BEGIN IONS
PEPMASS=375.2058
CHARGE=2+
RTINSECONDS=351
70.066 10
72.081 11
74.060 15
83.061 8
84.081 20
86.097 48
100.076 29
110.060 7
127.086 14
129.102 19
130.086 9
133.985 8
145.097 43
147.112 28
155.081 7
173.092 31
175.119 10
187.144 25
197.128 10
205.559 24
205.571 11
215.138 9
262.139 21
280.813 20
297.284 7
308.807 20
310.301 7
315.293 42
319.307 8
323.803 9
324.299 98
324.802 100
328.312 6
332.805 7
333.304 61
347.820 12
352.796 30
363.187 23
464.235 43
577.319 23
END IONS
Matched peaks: 74.060 (Imm-T) | 84.081 (Imm-K-NH3) | 86.097 (Imm-L/I) | 129.102 (y1-H2O) | 130.086 (y1-NH3) | 145.097 (a2) | 147.112 (y1) | 155.081 (b2-H2O) | 173.092 (b2) | 262.139 (y2) | 363.187 (y3) | 464.235 (y4) | 577.319 (y5)
Ranking:
* ATLTTDK (high)
Modifications: none | Formula: C31H56N8O13 | Error: +0.5 ppm

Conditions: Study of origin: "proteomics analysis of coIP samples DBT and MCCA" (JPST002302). The sample analysed here came from Mus musculus. Sample conditions: treatment: IgG control pull-down. Protease for the digest: trypsin. For these measurements the instrument was Q Exactive and fragmentation was done by HCD.